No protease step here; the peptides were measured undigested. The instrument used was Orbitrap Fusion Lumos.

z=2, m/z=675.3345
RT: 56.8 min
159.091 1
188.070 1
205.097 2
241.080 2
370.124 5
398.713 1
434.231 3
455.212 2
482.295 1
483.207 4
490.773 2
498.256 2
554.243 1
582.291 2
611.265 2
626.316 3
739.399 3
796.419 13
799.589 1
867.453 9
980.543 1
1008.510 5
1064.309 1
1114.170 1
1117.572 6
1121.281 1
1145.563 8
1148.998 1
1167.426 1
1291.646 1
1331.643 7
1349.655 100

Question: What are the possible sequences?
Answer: [-17.0265]-QEELAGLQRHW
Conf.: very strong, 99%

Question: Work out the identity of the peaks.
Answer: 159.09 [immonium W], 205.10 [y1], 241.08 [b2], 370.12 [b3], 398.71 [y6++], 434.23 [y7++], 455.21 [a4], 483.21 [b4], 490.77 [y8++], 498.26 [y3], 554.24 [b5], 611.27 [b6], 626.32 [y4], 739.40 [y5], 796.42 [y6], 867.45 [y7], 980.54 [y8], 1008.51 [b9], 1117.57 [a10], 1145.56 [b10], 1349.66 [p]

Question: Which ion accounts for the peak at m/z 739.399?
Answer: m/z 739.399 is assigned as y5, that is, the last 5 residues (LQRHW), charge 1+.

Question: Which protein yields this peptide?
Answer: CAP-Gly domain-containing linker protein 2 (CLIP2, Q9UDT6), residues 693 to 703.